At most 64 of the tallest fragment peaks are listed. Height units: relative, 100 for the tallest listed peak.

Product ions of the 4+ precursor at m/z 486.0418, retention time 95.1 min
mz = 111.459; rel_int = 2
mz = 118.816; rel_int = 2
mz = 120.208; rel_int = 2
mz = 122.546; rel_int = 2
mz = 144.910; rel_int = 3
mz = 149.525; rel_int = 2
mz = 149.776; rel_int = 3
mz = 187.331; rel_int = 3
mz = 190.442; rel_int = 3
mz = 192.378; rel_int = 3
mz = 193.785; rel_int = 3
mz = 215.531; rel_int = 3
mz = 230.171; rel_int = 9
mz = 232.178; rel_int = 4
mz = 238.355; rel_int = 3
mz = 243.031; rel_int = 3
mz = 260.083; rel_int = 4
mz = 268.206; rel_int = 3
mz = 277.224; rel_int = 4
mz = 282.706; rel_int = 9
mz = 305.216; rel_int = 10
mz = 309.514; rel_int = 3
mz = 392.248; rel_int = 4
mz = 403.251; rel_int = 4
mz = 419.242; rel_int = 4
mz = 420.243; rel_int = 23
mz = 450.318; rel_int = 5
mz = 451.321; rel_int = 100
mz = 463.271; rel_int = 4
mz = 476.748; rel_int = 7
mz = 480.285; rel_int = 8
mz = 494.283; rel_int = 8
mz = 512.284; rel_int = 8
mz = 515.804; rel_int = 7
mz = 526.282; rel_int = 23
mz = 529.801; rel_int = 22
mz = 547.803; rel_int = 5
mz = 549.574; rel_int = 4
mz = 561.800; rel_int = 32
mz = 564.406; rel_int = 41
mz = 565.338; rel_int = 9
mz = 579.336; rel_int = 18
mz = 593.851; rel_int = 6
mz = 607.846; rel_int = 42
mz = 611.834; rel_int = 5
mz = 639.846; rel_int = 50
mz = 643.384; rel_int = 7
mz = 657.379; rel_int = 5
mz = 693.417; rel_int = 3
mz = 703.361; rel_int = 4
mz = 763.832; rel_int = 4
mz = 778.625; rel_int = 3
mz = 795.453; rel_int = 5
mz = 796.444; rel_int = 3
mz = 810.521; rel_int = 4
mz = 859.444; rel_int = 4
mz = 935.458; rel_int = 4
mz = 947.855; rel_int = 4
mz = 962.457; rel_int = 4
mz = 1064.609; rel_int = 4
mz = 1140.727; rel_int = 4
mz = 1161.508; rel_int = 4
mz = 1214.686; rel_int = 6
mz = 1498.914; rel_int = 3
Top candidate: (tmtpro)-DM(ox)RQTVAVGVIK(tmtpro)
Conf.: confident, 99%
Mods: a TMTpro tag on the N-terminus, oxidation on M2 and a TMTpro tag on K12; Molecular formula: C72[13C]14H151N19[15N]4O24S; Mass error: +0.4 ppm; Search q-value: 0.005; Neutral mass: 1940.138 Da
Peak annotations:
mz,ion
451.321,y1
639.846,b9^2
564.406,y2
561.800,b7^2
420.243,b1
526.282,b6^2
305.216,tag ion
282.706,y2^2
476.748,b5^2
1214.686,b9-CH4SO
392.248,a1
935.458,b5-NH3

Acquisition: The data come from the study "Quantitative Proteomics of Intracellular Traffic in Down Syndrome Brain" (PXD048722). Sample species: Mus musculus. Proteins were proteolysed with trypsin. Spectra were acquired on Orbitrap Fusion.